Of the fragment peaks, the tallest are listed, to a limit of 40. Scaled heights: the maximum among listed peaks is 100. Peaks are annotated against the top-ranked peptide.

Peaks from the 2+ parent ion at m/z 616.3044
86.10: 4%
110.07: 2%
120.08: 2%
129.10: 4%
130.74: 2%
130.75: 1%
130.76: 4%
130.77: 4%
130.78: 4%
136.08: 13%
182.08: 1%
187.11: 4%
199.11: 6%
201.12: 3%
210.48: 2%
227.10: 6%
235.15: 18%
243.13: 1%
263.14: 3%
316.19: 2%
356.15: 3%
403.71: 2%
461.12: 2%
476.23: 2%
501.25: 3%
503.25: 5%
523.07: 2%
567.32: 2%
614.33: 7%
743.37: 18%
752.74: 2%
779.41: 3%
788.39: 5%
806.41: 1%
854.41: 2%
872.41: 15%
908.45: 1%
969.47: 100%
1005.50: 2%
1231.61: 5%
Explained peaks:
86.10  Imm-L/I
136.08  Imm-Y
182.08  y1+
199.11  internal PE-CO
227.10  internal PE
235.15  a2+
243.13  internal EI
263.14  b2+
356.15  internal PEE
476.23  y7-H2O++
501.25  y3+
614.33  y4+
743.37  y5+
788.39  internal PEEIYR
854.41  y6-H2O+
872.41  y6+
969.47  y7+
1231.61  prec+
Top hit: YVPEEIYRY
Conf.: 99%
Other possibilities: none
Modified residues: none; Calculated mass: 1230.5921 Da; Error: +1.8 ppm; Cleavages seen: 6 of 8; From protein: Leucine-rich repeat-containing protein 1 (LRRC1, Q9BTT6); Measured neutral mass: 1230.594 Da; Order not fixed by the main ion series: Y1-V2, Y7-R8

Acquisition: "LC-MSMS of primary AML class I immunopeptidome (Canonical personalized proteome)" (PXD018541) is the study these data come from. Sampled organism(s): Homo sapiens. Sample details: material: xenograft tumor from NSG mouse; clinical group: acute myeloid leukemia; extract: MHC class I peptides. Peptides analyzed as is, no protease digest. The peptides were measured on Q Exactive HF.